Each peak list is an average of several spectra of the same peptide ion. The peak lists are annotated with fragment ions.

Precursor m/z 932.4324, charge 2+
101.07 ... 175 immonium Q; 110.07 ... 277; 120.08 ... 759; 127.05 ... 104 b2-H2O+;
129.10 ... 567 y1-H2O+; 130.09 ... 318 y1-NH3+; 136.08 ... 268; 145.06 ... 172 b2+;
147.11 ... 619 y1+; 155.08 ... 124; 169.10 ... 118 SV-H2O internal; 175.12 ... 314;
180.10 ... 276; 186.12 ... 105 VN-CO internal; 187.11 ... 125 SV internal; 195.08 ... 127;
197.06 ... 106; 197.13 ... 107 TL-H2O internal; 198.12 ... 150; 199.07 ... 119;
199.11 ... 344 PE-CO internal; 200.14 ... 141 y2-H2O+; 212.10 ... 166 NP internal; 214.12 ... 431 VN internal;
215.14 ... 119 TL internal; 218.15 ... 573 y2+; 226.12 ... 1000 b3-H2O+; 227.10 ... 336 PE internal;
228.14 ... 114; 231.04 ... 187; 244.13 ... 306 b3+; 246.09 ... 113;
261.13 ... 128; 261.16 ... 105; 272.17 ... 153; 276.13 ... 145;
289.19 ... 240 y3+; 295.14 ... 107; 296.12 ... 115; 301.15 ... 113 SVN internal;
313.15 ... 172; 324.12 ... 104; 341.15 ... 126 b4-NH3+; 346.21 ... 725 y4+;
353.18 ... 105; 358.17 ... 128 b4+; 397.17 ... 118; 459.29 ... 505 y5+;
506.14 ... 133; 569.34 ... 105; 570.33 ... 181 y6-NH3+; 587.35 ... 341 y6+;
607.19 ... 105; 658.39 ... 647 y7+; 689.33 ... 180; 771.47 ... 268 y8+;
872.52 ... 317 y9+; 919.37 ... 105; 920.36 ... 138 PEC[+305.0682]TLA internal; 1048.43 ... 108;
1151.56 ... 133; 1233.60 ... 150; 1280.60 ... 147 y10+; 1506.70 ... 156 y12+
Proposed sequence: GSVNPEC[+305.0682]TLAQLGAAK
Assignment confidence: 99%
Other possibilities: nothing close
Formula: C75H126N22O29S2; Share of listed intensity explained: 65%; Protein's organism: Escherichia coli; Order taken from the database: G1-S2, P5-E6

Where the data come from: The sample was prepared from Escherichia coli. Fragmentation by HCD.